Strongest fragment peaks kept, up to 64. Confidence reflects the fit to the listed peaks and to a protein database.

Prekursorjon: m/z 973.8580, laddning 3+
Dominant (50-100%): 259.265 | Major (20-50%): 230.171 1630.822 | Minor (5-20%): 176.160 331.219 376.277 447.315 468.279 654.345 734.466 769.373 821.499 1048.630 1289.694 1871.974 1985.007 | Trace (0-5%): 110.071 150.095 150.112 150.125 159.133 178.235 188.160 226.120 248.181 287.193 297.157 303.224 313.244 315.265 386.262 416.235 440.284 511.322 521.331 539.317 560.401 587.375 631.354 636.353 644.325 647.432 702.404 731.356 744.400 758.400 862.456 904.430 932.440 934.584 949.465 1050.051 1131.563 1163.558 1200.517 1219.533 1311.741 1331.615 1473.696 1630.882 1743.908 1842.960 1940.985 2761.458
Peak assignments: 376.277: y1 +K(tmt) | 447.315: y2 +A | 560.401: y3 +I | 647.432: y4 +S | 734.466: y5 +S | 821.499: y6 +S | 934.584: y7 +I | 1048.630: y8 +N | 1630.882: y13 | 331.219: b1 +(tmt)-T | 468.279: b2 +H | 539.317: b3 +A | 654.345: b4 +D | 769.373: b5 +D | 932.440: b6 +Y | 1289.694: b7 +K(tmt) | 758.400: b9 2+ +PE | 1630.822: b10 +D | 1743.908: b11 +L | 1871.974: b12 +Q | 1050.051: b14 2+ +NI | 636.353: b7-H2O 2+ | 303.224: a1 | 440.284: a2 | 511.322: a3 | 521.331: int. YK(tmt) | 110.071: imm. H | 230.171: cleaved tag
Top hit: (tmt)-THADDYK(tmt)PEDLQNISSSIAK(tmt)
Match confidence: 99%
Modifications: a TMT 6/10/11-plex tag on the N-terminus, a TMT 6/10/11-plex tag on K7 and a TMT 6/10/11-plex tag on K20
Monoisotopic mass: 2918.5594 Da
Precursor mass error: -2.5 ppm
Protein: Protein hit (hit, O07513)
Position in protein: 121-140
Measured neutral mass: 2918.552 Da
Order not shown by the fragments: P8-E9

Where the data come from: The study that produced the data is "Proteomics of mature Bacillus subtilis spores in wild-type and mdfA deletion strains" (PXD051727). This sample is of Bacillus subtilis PY79 origin. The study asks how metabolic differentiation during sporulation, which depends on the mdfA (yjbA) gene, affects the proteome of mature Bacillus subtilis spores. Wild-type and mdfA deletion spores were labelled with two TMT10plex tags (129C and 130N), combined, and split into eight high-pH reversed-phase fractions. Conditions of this sample: strain: PY79; material: mature spores; extract: high pH reversed-phase peptide fraction; fraction: 4. The digestion used trypsin. The spectra were recorded on Orbitrap Fusion.